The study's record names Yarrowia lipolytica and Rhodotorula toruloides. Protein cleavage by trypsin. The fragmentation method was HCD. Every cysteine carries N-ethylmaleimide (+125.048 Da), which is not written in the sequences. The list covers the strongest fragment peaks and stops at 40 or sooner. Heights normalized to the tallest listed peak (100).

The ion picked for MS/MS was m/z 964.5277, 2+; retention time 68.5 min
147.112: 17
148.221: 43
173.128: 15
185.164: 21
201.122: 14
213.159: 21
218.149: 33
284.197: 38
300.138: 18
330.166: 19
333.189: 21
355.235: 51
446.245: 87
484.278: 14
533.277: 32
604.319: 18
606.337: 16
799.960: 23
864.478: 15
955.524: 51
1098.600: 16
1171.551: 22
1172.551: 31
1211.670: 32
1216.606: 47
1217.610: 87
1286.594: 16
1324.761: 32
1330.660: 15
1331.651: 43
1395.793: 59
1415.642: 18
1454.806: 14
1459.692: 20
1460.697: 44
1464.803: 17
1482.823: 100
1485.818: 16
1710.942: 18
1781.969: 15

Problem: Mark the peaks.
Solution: [(147.112, "y1 +K"), (218.149, "y2 +A"), (446.245, "y4 +PM"), (533.277, "y5 +S"), (604.319, "y6 +A"), (1485.818, "y14"), (799.960, "y15²⁺ +L"), (864.478, "y16²⁺ +E"), (201.122, "b2 +SL"), (330.166, "b3 +E"), (1098.600, "b10"), (1211.670, "b11 +I"), (606.337, "b11²⁺"), (1324.761, "b12 +L"), (1395.793, "b13 +A"), (1482.823, "b14 +S"), (1710.942, "b16 +PM"), (1781.969, "b17 +A"), (1464.803, "b14-H2O"), (173.128, "a2"), (955.524, "precursor-H2O²⁺"), (300.138, "int(PMA)")]

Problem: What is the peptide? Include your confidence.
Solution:
1) SLELSSDRPIILASPMAK (0.99)

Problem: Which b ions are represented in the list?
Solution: b2, b3, b10, b11, b12, b13, b14, b16 and b17.

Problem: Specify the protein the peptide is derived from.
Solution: Acetyltransferase component of pyruvate dehydrogenase complex (RHTO0S_08e01816g, A0A061B0V2, Rhodotorula toruloides), residues 262 to 279; number of other genes with the same peptide: 2.

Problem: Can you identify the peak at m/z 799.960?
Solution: Assignment for m/z 799.960: y15²⁺, i.e. the last 15 residues (LSSDRPIILASPMAK), charge 2+.

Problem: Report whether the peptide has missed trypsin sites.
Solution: Zero missed sites.